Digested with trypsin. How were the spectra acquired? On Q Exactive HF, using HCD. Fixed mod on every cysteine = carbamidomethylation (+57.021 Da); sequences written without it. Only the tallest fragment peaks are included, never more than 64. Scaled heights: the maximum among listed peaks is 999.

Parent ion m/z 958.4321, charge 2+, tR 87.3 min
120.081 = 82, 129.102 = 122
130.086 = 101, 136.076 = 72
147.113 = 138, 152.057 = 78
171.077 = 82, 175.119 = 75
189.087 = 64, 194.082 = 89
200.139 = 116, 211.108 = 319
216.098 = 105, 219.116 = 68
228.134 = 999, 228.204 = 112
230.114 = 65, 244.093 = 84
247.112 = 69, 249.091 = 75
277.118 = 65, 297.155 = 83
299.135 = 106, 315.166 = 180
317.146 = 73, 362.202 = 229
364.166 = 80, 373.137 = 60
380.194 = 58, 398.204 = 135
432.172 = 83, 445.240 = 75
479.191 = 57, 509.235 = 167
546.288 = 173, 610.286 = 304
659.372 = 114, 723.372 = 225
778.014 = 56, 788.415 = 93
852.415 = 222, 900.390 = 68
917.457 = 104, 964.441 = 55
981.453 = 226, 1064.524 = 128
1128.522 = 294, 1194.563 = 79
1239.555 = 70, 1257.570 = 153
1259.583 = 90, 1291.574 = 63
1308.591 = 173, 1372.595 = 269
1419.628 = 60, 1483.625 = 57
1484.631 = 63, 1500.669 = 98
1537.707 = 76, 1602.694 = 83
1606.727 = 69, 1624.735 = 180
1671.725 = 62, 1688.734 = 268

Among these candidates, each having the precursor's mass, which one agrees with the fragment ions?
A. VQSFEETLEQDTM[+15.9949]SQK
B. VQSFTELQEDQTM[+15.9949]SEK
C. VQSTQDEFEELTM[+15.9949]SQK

Answer: C, VQSTQDEFEELTM[+15.9949]SQK.

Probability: 99%
Identified fragments: 120.081 -> imm. F, 129.102 -> y1-18, 130.086 -> y1-17, 147.113 -> y1, 171.077 -> internal-ST-18, 189.087 -> internal-ST, 200.139 -> a2, 211.108 -> b2-17, 216.098 -> internal-QS, 228.134 -> b2, 230.114 -> internal-TQ, 244.093 -> internal-QD, 249.091 -> internal-TM[+15.9949], 277.118 -> internal-EF, 297.155 -> b3-18, 299.135 -> internal-QST-18, 315.166 -> b3, 317.146 -> internal-QST, 362.202 -> y3, 373.137 -> internal-QDE, 398.204 -> b4-18, 432.172 -> internal-STQD, 445.240 -> y4-64, 509.235 -> y4, 546.288 -> y5-64, 610.286 -> y5, 659.372 -> y6-64, 723.372 -> y6, 788.415 -> y7-64, 852.415 -> y7, 900.390 -> y15-17^2, 917.457 -> y8-64, 981.453 -> y8, 1064.524 -> y9-64, 1128.522 -> y9, 1239.555 -> y10-18, 1257.570 -> y10, 1308.591 -> y11-64, 1372.595 -> y11, 1483.625 -> y12-17, 1484.631 -> y12-17 iso1, 1537.707 -> y13-64, 1624.735 -> y14-64, 1688.734 -> y14